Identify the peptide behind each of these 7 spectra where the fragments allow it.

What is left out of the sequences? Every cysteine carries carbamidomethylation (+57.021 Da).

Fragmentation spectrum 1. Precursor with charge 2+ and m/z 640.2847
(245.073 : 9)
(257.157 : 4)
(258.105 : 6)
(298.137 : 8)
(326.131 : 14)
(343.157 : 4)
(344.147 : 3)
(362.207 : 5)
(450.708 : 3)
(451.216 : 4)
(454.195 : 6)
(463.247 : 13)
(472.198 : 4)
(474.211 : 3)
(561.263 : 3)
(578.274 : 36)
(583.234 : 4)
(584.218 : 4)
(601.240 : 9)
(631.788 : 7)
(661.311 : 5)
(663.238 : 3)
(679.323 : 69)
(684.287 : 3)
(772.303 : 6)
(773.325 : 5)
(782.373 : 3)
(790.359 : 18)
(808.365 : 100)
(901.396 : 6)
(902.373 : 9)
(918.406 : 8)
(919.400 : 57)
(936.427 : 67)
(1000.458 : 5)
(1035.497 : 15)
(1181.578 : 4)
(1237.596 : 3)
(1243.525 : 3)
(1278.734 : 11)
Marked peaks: none made
Ranking: unidentified

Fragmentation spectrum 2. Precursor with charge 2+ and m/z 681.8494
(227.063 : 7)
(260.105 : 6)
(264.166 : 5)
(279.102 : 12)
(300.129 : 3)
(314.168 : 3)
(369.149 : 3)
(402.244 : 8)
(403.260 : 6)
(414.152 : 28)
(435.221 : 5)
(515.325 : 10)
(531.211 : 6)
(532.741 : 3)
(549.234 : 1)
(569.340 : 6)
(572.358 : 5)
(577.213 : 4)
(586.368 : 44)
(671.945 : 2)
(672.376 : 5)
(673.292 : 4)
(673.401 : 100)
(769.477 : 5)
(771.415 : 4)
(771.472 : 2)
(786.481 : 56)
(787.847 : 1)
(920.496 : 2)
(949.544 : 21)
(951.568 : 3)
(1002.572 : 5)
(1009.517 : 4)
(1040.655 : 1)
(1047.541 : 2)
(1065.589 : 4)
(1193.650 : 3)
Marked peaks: none made
Ranking: unassigned

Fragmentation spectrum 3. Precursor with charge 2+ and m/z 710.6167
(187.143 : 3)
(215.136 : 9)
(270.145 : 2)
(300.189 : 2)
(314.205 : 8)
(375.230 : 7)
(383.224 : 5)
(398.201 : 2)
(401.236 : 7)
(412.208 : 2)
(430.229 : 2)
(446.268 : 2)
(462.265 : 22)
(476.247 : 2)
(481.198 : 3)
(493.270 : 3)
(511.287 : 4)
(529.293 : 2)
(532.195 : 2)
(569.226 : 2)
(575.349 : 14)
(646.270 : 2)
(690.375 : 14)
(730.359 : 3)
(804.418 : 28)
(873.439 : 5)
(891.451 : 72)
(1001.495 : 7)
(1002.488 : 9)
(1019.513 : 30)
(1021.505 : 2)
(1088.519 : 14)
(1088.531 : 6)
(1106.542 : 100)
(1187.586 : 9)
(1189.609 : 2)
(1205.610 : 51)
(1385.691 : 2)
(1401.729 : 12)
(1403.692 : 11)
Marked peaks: none made
Ranking: unknown

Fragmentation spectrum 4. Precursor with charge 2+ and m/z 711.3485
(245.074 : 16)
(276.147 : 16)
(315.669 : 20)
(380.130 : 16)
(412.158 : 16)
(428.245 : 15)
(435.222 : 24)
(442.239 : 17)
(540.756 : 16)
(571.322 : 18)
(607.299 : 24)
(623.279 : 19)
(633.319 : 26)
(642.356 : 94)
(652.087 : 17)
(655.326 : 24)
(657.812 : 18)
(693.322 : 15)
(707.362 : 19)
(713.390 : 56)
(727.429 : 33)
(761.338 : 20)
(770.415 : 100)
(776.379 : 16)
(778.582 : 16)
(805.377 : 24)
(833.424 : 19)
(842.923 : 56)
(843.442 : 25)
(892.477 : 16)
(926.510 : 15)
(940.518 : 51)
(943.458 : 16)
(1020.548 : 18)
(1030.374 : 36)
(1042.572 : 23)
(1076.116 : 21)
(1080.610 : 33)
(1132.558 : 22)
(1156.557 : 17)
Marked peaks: none made
Ranking: no confident match

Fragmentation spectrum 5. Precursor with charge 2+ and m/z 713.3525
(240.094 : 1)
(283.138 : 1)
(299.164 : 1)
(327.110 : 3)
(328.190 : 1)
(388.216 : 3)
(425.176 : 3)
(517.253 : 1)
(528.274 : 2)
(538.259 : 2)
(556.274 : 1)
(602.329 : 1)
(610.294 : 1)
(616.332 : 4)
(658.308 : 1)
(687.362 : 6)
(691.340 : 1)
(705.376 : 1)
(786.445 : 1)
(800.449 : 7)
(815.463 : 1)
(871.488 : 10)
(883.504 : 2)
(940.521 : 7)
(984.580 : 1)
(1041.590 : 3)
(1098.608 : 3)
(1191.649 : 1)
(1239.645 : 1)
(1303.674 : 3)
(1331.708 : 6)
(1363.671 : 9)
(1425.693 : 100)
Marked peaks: none made
Ranking: none found

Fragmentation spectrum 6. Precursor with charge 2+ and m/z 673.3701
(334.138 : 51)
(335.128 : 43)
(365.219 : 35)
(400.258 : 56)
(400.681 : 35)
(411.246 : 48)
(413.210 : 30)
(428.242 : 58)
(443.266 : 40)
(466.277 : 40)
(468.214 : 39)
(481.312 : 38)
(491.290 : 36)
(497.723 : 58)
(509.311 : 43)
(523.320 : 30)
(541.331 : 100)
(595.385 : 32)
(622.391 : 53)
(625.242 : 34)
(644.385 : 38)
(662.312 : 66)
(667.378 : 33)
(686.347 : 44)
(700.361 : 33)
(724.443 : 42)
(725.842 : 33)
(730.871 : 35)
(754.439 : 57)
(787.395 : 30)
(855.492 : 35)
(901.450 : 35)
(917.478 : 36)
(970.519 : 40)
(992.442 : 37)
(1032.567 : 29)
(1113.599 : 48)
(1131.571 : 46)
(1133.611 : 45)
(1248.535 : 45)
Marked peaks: none made
Ranking: unassigned

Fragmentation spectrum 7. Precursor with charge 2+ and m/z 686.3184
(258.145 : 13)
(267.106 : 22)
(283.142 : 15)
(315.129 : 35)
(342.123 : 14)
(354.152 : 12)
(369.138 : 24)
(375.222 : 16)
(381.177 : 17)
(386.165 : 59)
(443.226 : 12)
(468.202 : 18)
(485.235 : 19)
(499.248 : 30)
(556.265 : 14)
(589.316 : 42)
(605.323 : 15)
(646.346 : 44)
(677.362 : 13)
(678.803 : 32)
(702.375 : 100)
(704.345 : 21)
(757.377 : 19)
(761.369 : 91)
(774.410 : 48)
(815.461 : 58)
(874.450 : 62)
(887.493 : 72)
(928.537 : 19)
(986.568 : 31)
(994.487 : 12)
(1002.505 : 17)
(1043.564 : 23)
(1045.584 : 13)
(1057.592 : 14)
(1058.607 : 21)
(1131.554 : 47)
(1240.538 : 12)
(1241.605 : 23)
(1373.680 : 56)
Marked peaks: none made
Ranking: none found

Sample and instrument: Origin (species): Mus musculus. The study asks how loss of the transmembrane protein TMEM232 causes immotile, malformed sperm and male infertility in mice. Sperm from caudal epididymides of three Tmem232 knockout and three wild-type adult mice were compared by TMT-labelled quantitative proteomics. Digestion was done with trypsin. Measured on timsTOF Pro. Processing: isotope clusters collapsed and converted to charge 1; other peaks left as measured.